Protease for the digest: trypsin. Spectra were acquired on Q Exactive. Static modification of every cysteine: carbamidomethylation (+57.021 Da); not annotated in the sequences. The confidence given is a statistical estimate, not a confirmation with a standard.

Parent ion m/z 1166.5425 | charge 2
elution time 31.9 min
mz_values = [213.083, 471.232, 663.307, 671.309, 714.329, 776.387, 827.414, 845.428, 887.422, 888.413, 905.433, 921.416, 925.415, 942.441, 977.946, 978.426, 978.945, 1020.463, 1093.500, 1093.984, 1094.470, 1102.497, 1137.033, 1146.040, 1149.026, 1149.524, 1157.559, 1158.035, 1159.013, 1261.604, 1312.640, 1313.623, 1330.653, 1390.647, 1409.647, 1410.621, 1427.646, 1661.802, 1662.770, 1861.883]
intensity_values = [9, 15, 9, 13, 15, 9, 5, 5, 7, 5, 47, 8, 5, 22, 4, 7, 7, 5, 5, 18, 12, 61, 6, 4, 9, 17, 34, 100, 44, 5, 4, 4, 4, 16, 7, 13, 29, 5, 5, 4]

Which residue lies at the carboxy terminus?
Lysine, i.e. K.

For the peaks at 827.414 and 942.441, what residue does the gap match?
Observed 115.027, residue mass 115.027, matched to aspartate (D).

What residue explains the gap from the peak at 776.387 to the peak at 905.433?
Between the peaks lies a gap of 129.046, matching glutamate (E), for which the residue mass is 129.043.

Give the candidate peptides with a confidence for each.
RNAEAERDELQDEIGNNSSGK
Confidence: 0.99

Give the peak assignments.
{"471.232": "b_4", "663.307": "y_7", "671.309": "b_6", "714.329": "b_12++", "776.387": "y_8", "827.414": "b_7", "887.422": "y_9-H2O", "888.413": "y_9-NH3", "905.433": "y_9", "925.415": "b_8-NH3", "942.441": "b_8", "977.946": "b_17++", "1020.463": "y_10", "1093.500": "b_20++", "1158.035": "precursor-NH3++", "1261.604": "y_12", "1312.640": "b_11", "1390.647": "y_13", "1409.647": "b_12-H2O", "1410.621": "b_12-NH3", "1427.646": "b_12"}

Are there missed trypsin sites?
Yes: after R1 and R7 (2 in all).

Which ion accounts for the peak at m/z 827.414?
m/z 827.414 is labelled b_7, which refers to the first 7 residues (RNAEAER), charge 1+.